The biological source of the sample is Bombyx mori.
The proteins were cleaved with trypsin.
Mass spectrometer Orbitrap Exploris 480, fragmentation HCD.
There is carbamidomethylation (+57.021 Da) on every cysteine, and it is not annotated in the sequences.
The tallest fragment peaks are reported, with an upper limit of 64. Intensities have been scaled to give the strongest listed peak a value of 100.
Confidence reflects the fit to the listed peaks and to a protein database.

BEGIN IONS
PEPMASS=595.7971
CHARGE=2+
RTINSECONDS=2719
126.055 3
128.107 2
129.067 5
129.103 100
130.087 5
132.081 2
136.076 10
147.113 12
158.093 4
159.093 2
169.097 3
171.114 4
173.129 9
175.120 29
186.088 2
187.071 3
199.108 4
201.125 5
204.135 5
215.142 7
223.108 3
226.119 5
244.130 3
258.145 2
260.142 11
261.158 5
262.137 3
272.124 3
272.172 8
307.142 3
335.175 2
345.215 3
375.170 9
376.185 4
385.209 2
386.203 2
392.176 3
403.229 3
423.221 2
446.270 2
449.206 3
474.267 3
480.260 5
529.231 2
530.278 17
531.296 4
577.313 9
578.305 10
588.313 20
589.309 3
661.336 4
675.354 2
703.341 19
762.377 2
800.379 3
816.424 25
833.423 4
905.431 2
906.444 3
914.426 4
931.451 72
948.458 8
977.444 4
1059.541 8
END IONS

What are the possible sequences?
MKDLDNALDR
P(correct): 99%
Other contenders: none close

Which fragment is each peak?
931.451 y8; 175.120 y1; 816.424 y7; 588.313 y5; 703.341 y6; 530.278 y9^2+; 260.142 b2; 375.170 b3; 1059.541 y9; 914.426 y8-NH3; 158.093 y1-NH3; 244.130 int. KD; 474.267 y4; 403.229 y3; 386.203 y3-NH3; 186.088 int. NA

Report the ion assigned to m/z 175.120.
m/z 175.120 corresponds to y1, i.e. the last residue (R), charge 1+.

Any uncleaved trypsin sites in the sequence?
1 (after K2).

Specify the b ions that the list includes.
b2 and b3.

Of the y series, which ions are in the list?
y1, y3, y4, y5, y6, y7, y8 and y9.